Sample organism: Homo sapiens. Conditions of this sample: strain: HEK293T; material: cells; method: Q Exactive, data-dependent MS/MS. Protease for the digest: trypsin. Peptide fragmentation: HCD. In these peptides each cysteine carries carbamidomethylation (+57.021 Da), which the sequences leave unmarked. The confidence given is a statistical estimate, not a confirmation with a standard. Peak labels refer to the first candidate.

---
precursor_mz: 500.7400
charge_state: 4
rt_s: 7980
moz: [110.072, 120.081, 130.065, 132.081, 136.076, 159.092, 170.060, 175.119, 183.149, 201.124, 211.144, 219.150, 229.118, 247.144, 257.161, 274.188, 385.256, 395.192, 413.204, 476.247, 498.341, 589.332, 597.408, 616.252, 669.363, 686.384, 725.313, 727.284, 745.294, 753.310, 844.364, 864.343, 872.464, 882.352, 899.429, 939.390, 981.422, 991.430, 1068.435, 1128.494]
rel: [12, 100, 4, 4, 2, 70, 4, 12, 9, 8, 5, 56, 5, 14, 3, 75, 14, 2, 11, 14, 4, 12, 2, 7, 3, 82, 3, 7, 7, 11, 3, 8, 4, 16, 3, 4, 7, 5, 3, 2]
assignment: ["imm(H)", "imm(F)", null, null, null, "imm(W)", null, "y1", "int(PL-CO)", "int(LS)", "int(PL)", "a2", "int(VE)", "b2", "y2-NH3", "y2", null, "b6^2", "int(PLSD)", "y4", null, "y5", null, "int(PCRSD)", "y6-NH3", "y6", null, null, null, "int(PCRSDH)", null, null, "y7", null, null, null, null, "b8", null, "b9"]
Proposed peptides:
1) FVEPCRSDHWPLSDVR | probable
Monoisotopic mass: 1998.9370 Da; Precursor mass error: -3.1 ppm; Intensity explained: 84%; Backbone bonds with an ion: 9 of 15; Protein: Acidic fibroblast growth factor intracellular-binding protein (FIBP, O43427); Residues: 310-325; Neutral mass: 1998.931 Da